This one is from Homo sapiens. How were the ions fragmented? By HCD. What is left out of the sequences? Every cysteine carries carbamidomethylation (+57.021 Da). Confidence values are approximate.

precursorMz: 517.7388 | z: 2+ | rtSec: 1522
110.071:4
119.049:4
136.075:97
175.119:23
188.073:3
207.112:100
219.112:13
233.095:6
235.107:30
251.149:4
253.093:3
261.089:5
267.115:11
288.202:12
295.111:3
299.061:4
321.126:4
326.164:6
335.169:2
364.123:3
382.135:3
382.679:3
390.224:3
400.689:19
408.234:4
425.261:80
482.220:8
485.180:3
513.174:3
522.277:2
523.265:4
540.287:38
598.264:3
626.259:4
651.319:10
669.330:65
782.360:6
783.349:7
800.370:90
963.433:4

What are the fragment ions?
H immonium at 110.071, Y immonium at 136.075, y1 at 175.119, a2 at 207.112, int ME-CO at 233.095, b2 at 235.107, int HL at 251.149, int DH at 253.093, int ME at 261.089, int YM-CO at 267.115, y2 at 288.202, int YM at 295.111, y5-H2O++ at 326.164, y5++ at 335.169, int EDH-H2O at 364.123, int EDH at 382.135, y6++ at 400.689, y3-NH3 at 408.234, y3 at 425.261, y7++ at 482.220, int MEDH at 513.174, y4-H2O at 522.277, y4-NH3 at 523.265, y4 at 540.287, y5-H2O at 651.319, y5 at 669.330, y6-H2O at 782.360, y6-NH3 at 783.349, y6 at 800.370, y7 at 963.433

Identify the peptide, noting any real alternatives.
1. AYMEDHLR (99%)

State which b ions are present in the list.
b2.

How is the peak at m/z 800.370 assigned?
For m/z 800.370, the assignment is y6: the last 6 residues (MEDHLR), charge 1+.

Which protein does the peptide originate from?
Receptor-type tyrosine-protein phosphatase-like N (PTPRN, Q16849), residues 697 to 704.